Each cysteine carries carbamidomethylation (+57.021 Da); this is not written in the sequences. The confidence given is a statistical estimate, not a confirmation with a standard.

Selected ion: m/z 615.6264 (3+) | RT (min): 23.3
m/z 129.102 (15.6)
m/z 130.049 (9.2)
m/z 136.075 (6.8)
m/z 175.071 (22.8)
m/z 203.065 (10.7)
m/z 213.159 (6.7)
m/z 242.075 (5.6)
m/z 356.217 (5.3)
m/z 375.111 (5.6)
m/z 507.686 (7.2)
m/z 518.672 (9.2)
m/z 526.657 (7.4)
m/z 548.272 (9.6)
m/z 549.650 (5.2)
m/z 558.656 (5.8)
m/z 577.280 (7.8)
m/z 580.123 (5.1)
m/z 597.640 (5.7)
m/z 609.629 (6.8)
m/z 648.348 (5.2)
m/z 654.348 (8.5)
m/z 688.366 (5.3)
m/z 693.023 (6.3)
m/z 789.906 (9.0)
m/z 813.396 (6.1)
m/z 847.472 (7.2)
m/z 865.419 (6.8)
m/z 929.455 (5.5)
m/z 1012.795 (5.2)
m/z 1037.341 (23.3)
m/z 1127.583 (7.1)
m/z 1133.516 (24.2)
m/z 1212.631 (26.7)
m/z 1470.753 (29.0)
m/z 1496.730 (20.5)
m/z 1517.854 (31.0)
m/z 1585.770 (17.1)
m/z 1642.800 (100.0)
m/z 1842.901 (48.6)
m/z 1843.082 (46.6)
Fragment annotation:
y1-NH3: 130.049
Y immonium: 136.075
a2: 175.071
b2: 203.065
b3-H2O: 242.075
b4: 375.111
y14+++: 548.272
y15+++: 577.280
y5: 648.348
y11++: 654.348
y14-NH3++: 813.396
y7: 847.472
y15++: 865.419
b11-CH4SO: 1133.516
y12: 1470.753
y13: 1585.770
y14: 1642.800
First choice: DSGDYNM[Oxidation]AKAKMKNKQ (0.90)
Calculated monoisotopic mass: 1843.8557 Da
Explained intensity: 47%
Bond coverage: 7 of 15

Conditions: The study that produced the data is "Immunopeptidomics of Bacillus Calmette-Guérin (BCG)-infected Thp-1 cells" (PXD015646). The study looks for mycobacterial peptides presented by HLA molecules on THP-1 macrophages infected with BCG, to find new tuberculosis vaccine antigens. HLA class I (W6/32) peptides were eluted from infected cells under several conditions (live or heat-killed BCG, with or without IFN-gamma plus anti-IL10, harvested at 1 or 7 days). Each sample was split into two HPLC fraction pools. Sample conditions: organism: Homo sapiens infected with Mycobacterium bovis BCG; strain: THP-1; material: macrophage-like cells (PMA-differentiated); treatment: infection with BCG-GFP; extract: HLA class I-bound peptides (W6/32 immunoprecipitation); fraction: pooled odd HPLC fractions. Protease: none. Instrument | Orbitrap Fusion Lumos.